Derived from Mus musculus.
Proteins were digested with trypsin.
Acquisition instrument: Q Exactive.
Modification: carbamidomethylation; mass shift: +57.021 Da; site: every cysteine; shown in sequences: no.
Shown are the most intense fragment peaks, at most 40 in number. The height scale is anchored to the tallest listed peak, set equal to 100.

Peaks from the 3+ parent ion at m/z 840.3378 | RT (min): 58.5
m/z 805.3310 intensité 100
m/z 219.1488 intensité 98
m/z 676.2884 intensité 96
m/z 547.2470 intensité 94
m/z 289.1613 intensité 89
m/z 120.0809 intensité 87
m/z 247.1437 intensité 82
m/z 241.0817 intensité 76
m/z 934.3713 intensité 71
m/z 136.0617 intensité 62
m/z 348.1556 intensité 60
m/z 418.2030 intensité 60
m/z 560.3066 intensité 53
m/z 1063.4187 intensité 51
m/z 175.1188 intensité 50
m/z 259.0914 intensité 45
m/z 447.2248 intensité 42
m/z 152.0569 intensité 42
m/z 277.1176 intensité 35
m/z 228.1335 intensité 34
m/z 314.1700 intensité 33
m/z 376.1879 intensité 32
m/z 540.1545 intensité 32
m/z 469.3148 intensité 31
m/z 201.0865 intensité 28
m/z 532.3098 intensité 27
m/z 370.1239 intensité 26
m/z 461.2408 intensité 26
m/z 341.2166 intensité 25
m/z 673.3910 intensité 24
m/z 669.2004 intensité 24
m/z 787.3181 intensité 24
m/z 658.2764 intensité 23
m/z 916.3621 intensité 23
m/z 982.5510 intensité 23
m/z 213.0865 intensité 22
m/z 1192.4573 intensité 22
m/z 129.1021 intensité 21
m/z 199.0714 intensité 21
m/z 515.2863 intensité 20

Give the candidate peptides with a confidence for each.
VFEALIQDDS(ph)EEEEEEEENR
Probability: 99%

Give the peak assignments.
120.0809 is imm(F), 175.1188 is y1, 201.0865 is internal EA, 219.1488 is a2, 241.0817 is internal EE-H2O, 247.1437 is b2, 259.0914 is internal EE, 277.1176 is internal FE, 289.1613 is y2, 314.1700 is internal EAL, 348.1556 is internal FEA, 376.1879 is b3, 418.2030 is y3, 447.2248 is b4, 461.2408 is internal FEAL, 532.3098 is a5, 547.2470 is y4, 560.3066 is b5, 658.2764 is y5-H2O, 673.3910 is b6, 676.2884 is y5, 787.3181 is y6-H2O, 805.3310 is y6, 916.3621 is y7-H2O, 934.3713 is y7, 1063.4187 is y8, 1192.4573 is y9